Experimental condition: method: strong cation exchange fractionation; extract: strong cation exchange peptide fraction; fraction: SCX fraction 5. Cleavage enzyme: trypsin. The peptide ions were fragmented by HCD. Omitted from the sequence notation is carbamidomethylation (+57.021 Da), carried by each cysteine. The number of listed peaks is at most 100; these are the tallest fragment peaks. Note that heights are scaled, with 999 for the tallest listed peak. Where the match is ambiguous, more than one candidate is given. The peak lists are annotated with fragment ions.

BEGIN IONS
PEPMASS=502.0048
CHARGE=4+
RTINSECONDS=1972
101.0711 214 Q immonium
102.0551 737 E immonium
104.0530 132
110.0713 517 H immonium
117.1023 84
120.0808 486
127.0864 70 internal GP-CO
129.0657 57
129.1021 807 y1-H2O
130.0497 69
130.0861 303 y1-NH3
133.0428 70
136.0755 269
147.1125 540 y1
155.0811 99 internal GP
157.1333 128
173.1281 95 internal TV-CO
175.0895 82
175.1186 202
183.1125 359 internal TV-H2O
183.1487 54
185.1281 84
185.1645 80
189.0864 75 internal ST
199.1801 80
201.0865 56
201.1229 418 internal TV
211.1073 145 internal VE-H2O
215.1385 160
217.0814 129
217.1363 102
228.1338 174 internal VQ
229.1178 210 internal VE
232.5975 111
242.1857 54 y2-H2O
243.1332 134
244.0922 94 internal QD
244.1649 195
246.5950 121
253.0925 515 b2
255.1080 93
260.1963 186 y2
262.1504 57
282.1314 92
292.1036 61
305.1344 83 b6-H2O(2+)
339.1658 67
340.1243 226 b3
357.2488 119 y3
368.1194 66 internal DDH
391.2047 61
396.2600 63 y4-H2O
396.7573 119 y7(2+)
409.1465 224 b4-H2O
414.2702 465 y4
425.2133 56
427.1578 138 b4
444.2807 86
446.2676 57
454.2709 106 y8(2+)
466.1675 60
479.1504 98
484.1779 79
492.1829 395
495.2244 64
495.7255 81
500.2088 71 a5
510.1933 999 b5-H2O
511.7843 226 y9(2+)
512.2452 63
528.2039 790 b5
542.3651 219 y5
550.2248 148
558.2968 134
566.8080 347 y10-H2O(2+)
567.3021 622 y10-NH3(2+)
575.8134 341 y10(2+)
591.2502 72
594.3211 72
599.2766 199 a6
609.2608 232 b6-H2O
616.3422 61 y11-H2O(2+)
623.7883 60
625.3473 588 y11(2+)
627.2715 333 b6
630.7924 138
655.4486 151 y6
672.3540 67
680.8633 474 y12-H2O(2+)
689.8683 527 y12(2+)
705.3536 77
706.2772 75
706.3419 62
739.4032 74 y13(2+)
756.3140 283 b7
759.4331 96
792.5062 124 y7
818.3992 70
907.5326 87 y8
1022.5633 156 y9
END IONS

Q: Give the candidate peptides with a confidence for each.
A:
- HDSSTVEVQDDHIKGPLK (very strong, 99%)

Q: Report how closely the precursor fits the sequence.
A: The mass error is -0.6 ppm, as the calculated m/z is 502.0051.

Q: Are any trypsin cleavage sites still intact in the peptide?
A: The chain stayed uncut after K14, which makes 1.

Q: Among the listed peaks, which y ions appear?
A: y1, y2, y3, y4, y5, y6, y7, y8, y9, y10, y11, y12 and y13.